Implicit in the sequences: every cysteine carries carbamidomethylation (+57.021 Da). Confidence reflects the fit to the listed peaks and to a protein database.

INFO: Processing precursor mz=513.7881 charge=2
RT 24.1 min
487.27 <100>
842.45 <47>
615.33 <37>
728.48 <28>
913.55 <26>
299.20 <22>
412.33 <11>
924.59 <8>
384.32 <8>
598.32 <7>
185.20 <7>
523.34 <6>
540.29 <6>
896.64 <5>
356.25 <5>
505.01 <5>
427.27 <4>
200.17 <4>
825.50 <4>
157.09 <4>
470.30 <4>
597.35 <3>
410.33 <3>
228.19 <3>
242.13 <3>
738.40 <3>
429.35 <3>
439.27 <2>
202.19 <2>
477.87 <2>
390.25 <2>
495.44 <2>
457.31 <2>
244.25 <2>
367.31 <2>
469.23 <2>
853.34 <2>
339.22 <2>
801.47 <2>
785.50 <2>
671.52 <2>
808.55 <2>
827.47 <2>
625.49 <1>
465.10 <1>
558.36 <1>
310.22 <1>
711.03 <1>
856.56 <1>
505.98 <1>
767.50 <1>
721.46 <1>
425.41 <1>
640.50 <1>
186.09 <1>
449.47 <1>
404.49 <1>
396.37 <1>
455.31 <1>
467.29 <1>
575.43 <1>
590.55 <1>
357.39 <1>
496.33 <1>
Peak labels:
m/z 185.20: b2
m/z 299.20: b3
m/z 384.32: a4
m/z 390.25: y4
m/z 412.33: b4
m/z 470.30: y5-NH3
m/z 487.27: y5
m/z 505.01: precursor-H2O 2+
m/z 523.34: b5-NH3
m/z 540.29: b5
m/z 597.35: y6-H2O
m/z 598.32: y6-NH3
m/z 615.33: y6
m/z 728.48: y7
m/z 825.50: y8-NH3
m/z 842.45: y8
m/z 913.55: y9
Proposed peptide: IANLQPGGTR
How sure: 0.99
Precursor mass error: -0.1 ppm | Explained intensity: 76% | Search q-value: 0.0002 | Neutral mass: 1025.562 Da

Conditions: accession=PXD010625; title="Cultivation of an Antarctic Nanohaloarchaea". Conditions of this sample: run type: fraction series; organism: Candidatus Nanohaloarchaeum antarcticus with Halorubrum lacusprofundi (enrichment co-culture); material: cells (whole cell protein extract); extract: SDS-PAGE gel slice, in-gel trypsin digest; fraction: gel slice 52-95 kDa. Proteolysis was carried out with trypsin. MS used: Orbitrap Fusion Lumos. Fragment m/z values are accurate only to about 0.5.